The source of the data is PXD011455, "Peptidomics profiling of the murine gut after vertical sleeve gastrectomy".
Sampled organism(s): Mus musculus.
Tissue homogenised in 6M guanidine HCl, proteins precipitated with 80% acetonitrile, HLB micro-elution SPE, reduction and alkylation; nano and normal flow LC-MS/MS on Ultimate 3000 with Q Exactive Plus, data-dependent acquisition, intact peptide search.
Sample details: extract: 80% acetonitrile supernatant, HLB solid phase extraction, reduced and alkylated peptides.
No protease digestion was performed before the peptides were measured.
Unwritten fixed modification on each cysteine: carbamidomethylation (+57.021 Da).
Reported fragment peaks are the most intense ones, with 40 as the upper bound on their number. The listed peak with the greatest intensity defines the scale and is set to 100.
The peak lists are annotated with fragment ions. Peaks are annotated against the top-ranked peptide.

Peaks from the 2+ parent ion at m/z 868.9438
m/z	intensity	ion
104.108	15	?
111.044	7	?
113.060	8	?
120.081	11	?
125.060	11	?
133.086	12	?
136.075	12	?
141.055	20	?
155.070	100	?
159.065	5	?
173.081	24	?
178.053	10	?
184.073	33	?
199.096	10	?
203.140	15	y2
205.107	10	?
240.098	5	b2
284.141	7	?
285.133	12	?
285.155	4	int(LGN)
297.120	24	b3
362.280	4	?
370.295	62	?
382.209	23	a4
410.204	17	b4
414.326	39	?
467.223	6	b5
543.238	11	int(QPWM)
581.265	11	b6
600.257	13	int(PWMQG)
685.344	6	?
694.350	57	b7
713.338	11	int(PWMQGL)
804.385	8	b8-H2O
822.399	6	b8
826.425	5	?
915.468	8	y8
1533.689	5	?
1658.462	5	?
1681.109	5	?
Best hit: (pyro)-QQGLGNLQPWMQGLIA
How sure: 99%
Modifications: cyclisation to pyroglutamate on the N-terminus
Molecular formula: C78H121N21O22S
Calculated mass: 1735.8716 Da
Precursor error: +0.8 ppm
Protein's organism: Mus musculus
Order taken from the database: Q1-Q2, P9-L14, I15-A16